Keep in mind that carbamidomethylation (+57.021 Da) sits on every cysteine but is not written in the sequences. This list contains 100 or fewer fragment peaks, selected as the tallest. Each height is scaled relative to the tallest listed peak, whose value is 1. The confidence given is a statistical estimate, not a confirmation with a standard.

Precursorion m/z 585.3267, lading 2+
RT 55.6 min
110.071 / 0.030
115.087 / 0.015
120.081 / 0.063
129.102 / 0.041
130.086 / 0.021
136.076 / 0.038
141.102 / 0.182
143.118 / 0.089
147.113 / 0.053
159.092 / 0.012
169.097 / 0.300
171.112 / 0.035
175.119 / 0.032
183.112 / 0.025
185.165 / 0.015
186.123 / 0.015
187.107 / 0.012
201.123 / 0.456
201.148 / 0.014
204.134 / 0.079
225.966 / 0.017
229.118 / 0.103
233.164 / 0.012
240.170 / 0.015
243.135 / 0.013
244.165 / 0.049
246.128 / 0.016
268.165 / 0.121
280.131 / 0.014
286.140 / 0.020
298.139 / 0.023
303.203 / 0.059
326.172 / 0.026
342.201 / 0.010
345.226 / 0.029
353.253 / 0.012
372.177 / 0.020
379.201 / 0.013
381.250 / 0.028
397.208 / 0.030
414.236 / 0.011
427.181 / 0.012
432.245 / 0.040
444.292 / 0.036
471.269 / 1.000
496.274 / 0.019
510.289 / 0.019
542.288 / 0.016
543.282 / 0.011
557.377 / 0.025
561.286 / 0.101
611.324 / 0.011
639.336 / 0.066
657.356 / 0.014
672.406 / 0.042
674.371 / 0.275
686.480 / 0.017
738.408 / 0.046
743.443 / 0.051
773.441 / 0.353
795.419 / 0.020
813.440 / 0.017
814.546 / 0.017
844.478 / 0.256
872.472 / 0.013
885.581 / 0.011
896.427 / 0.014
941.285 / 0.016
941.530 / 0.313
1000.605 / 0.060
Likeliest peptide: DLPAVLEEVGK
Certainty: confident, 99%
Modified residues: none
Chemical formula: C52H88N12O18
Calculated monoisotopic mass: 1168.6340 Da
Precursor mass error: +4.2 ppm
Bonds covered: 9 of 10
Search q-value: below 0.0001
Neutral mass: 1168.639 Da
Stretches of unproven order: D1-L2
Ion assignments: y1-H2O (129.102); y1-NH3 (130.086); int(PA-CO) (141.102); y1 (147.113); int(PA) (169.097); y2-H2O (186.123); y2-NH3 (187.107); a2 (201.123); y2 (204.134); b2 (229.118); int(LE) (243.135); int(PAV) (268.165); y3 (303.203); b3 (326.172); int(VLE) (342.201); int(LEE) (372.177); b4-H2O (379.201); int(LPAV) (381.250); b4 (397.208); y4-H2O (414.236); y4 (432.245); y9^2+ (471.269); b5 (496.274); int(PAVLE) (510.289); y5-H2O (543.282); y5 (561.286); int(PAVLEE) (639.336); y6 (674.371); b7 (738.408); y7 (773.441); y8 (844.478); y9 (941.530)
Probably co-isolated: AVDAQLLTLVK/2 at m/z 585.86, with b2 (171.112); b3 (286.140); y6 (686.480); y8 (885.581); y9 (1000.605)

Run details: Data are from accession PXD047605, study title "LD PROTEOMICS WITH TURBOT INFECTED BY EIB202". The sample was taken from Scophthalmus maximus. Experimental condition: material: liver lipid droplets; time: 48 hours post-injection; treatment: PBS injection (control). Proteolysis was carried out with trypsin. MS instrument: Q Exactive HF | fragmentation: HCD.